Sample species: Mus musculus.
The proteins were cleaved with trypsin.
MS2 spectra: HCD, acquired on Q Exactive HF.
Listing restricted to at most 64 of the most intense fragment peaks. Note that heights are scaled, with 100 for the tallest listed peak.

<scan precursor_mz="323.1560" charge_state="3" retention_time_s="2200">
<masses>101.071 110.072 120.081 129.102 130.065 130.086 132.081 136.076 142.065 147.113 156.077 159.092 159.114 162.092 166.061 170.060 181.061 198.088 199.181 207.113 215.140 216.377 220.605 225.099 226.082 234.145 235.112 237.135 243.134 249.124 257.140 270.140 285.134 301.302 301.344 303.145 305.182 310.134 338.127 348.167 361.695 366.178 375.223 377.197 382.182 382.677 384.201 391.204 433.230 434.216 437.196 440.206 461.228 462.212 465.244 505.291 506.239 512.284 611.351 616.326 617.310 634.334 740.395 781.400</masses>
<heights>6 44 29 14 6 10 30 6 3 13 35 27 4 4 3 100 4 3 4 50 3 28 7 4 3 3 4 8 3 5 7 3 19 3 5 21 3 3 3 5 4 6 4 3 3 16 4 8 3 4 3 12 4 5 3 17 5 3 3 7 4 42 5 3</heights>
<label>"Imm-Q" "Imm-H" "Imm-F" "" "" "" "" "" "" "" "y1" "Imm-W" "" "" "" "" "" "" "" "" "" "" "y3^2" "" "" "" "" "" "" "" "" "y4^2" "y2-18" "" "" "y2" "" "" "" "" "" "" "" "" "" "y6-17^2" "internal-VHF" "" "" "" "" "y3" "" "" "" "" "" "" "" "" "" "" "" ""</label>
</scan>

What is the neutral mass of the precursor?
Applying (m/z − 1.00728) × 3 yields 966.446 Da.

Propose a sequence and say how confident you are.
WQNVHFH
Probability: 90%
Other possibilities: none

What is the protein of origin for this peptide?
Calcium/calmodulin-dependent protein kinase type II subunit beta (Camk2b, P28652), residues 526 to 532 (not unique: other genes encoding it, 1).

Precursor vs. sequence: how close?
The m/z should be 323.1560 in theory, so the error is +0.1 ppm.